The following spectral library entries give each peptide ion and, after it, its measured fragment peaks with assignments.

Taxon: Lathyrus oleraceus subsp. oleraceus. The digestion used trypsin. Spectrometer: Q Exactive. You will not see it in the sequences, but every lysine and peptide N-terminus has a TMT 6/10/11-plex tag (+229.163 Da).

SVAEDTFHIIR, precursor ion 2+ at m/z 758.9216
[
(253.248 | 100.0)
(255.253 | 94.1)
(257.262 | 67.1)
(230.170 | 63.8) "cleaved tag"
(658.361 | 54.2)
(259.266 | 51.3)
(110.072 | 47.2) "imm. H"
(573.344 | 46.8)
(529.318 | 45.2)
(720.413 | 40.3)
(175.119 | 32.6) "y1"
(979.492 | 32.4) "b7"
(359.212 | 31.3)
(832.426 | 28.3) "b6"
(630.366 | 27.8)
(1362.711 | 25.8)
(1116.562 | 22.3) "b8"
(786.463 | 21.6) "y6"
(120.081 | 21.1) "imm. F"
(472.297 | 20.8)
(731.373 | 20.8) "b5"
(317.202 | 20.6) "b1"
(555.334 | 18.9)
(731.419 | 17.4)
(702.401 | 14.0)
(400.275 | 13.4)
(287.191 | 12.6)
(692.422 | 11.0)
(289.207 | 10.6) "a1"
(1361.722 | 9.2)
(155.081 | 9.2)
(331.218 | 8.9)
(242.113 | 8.5)
(372.280 | 8.2)
(874.490 | 8.1)
(688.391 | 8.0)
(501.323 | 7.9)
(386.182 | 7.9) "int TFH"
(1345.692 | 7.8)
(223.155 | 7.5)
(951.505 | 7.2)
(416.270 | 7.2) "b2"
(241.082 | 7.1)
(376.275 | 7.0)
(173.150 | 6.7)
(487.308 | 6.6) "b3"
(444.301 | 6.1)
(715.380 | 5.9)
(511.307 | 5.9)
(676.387 | 5.9)
(432.228 | 5.8)
(186.153 | 5.8)
(1089.690 | 5.7)
(183.113 | 5.7)
(388.276 | 5.7) "a2"
(258.108 | 5.6)
(293.125 | 5.5)
(216.098 | 5.3)
(719.408 | 5.2)
(612.356 | 5.1)
(214.119 | 5.0)
(251.150 | 4.9)
(1360.699 | 4.9)
(398.220 | 4.8) "int FHI"
]
Conf.: 99%

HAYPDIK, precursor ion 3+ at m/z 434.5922
[
(367.229 | 100.0) "b1"
(438.266 | 75.2) "b2"
(230.170 | 68.0) "cleaved tag"
(136.076 | 67.8) "imm. Y"
(376.276 | 55.0) "y1"
(489.360 | 51.8) "y2"
(255.259 | 48.9)
(253.248 | 47.4)
(259.266 | 42.1)
(604.387 | 41.5) "y3"
(339.234 | 27.9) "a1"
(213.087 | 22.0) "int PD"
(573.335 | 19.9) "a3"
(701.440 | 17.9) "y4"
(410.271 | 17.8) "a2"
(601.331 | 11.7) "b3"
(185.092 | 11.2) "int PD-CO"
(173.150 | 7.5)
(351.312 | 6.8)
(110.071 | 6.2) "imm. H"
(343.254 | 4.1)
(119.049 | 4.1)
(188.159 | 3.2)
(175.156 | 3.1)
(366.245 | 2.8)
(442.324 | 2.8)
(394.275 | 2.8)
(219.636 | 2.7) "b2^2"
(586.375 | 2.5) "y3-H2O"
(186.153 | 2.4)
(248.181 | 2.3)
(813.409 | 2.1) "b5"
(457.326 | 2.1)
(315.259 | 2.0)
(141.102 | 2.0)
(366.225 | 2.0)
(331.254 | 1.7)
(437.262 | 1.5)
(201.124 | 1.5)
(207.113 | 1.5)
(175.119 | 1.5)
(247.197 | 1.5)
(386.260 | 1.5)
(167.082 | 1.3)
(359.249 | 1.3) "y1-NH3"
(375.273 | 1.3)
(499.345 | 1.3)
(273.212 | 1.0)
(1176.814 | 1.0)
]
Conf.: 99%

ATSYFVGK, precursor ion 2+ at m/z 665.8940
[
(253.247 | 100.0)
(255.251 | 98.5)
(257.263 | 79.7)
(230.170 | 64.1) "cleaved tag"
(259.265 | 56.2)
(1330.775 | 25.1) "precursor"
(433.297 | 20.8) "y2"
(799.419 | 15.9) "b5"
(652.350 | 15.3) "b4"
(301.207 | 14.0) "b1"
(532.367 | 13.0) "y3"
(489.287 | 11.0) "b3"
(624.356 | 10.5) "a4"
(376.275 | 10.5) "y1"
(1175.660 | 9.9)
(273.212 | 9.2) "a1"
(679.433 | 8.7) "y4"
(402.254 | 8.7) "b2"
(1173.650 | 7.9)
(1030.576 | 5.9) "y7"
(771.428 | 5.7) "a5"
(175.119 | 5.3)
(188.160 | 5.2)
(186.153 | 5.1)
(473.329 | 5.0)
(374.260 | 4.6) "a2"
(173.150 | 4.2)
(358.228 | 4.1)
(136.076 | 4.0) "imm. Y"
(110.071 | 3.9)
(351.312 | 3.8)
(634.340 | 3.2) "b4-H2O"
(606.345 | 2.8)
(120.081 | 2.6) "imm. F"
(471.278 | 2.6) "b3-H2O"
(461.293 | 2.5) "a3"
(928.088 | 2.5)
(843.499 | 2.3)
(770.187 | 2.1)
(698.525 | 2.1)
(487.307 | 2.1)
(751.777 | 2.1)
(248.181 | 2.1)
(175.156 | 2.0)
(515.997 | 2.0)
(549.705 | 1.9)
(279.178 | 1.9)
(306.467 | 1.9)
(550.763 | 1.9)
(334.140 | 1.8)
(602.792 | 1.8)
(317.202 | 1.8)
(445.263 | 1.8)
(431.217 | 1.7)
(418.415 | 1.7)
(158.092 | 1.7)
(247.197 | 1.7)
(436.273 | 1.7)
(471.312 | 1.7)
(384.245 | 1.6) "b2-H2O"
(229.166 | 1.5)
(156.123 | 1.5)
(355.309 | 1.5)
(194.179 | 1.1)
]
Conf.: 99%

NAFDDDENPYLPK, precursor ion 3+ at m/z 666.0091
[
(473.329 | 100.0) "y2"
(907.399 | 33.9) "b6"
(253.248 | 32.9)
(376.275 | 27.1) "y1"
(255.252 | 24.7)
(230.170 | 24.0) "cleaved tag"
(233.128 | 21.7) "int PY-CO"
(1150.487 | 21.6) "b8"
(677.345 | 18.0) "b4"
(415.250 | 17.6) "b2"
(1036.442 | 17.3) "b7"
(257.261 | 16.7)
(792.372 | 16.3) "b5"
(562.319 | 13.2) "b3"
(344.213 | 12.8) "b1"
(261.123 | 11.4) "int PY"
(586.412 | 10.3) "y3"
(259.268 | 10.0)
(387.255 | 6.0) "a2"
(1008.447 | 5.4) "a7"
(1122.489 | 5.1) "a8"
(120.081 | 5.0) "imm. F"
(136.075 | 4.7) "imm. Y"
(1105.464 | 3.9)
(749.478 | 3.8) "y4"
(534.325 | 3.8) "a3"
(1133.459 | 3.8) "b8-NH3"
(231.061 | 3.4) "int DD"
(173.150 | 3.2)
(472.325 | 3.2)
(846.529 | 3.2) "y5"
(226.082 | 3.1) "int EN-H2O"
(341.113 | 2.9)
(316.218 | 2.7) "a1"
(245.077 | 2.5) "int DE"
(1247.536 | 2.1) "b9"
(185.056 | 2.1)
(637.413 | 2.0)
(195.076 | 1.9)
(889.391 | 1.8) "b6-H2O"
(890.375 | 1.7) "b6-NH3"
(1393.574 | 1.7) "b10-NH3"
(1132.474 | 1.6) "b8-H2O"
(1035.456 | 1.6)
(247.197 | 1.5)
(313.119 | 1.5)
(186.153 | 1.4)
(318.213 | 1.4)
(835.413 | 1.4)
(244.093 | 1.3) "int EN"
(110.072 | 1.3)
(358.139 | 1.3)
(579.345 | 1.2)
(346.088 | 1.2) "int DDD"
(386.259 | 1.2)
(660.320 | 1.2)
(181.061 | 1.2)
(203.066 | 1.1) "int DD-CO"
(217.082 | 1.1) "int DE-CO"
(374.207 | 1.1) "int PYL"
(906.403 | 1.1)
(167.081 | 1.1)
(568.402 | 1.1) "y3-H2O"
]
Conf.: 99%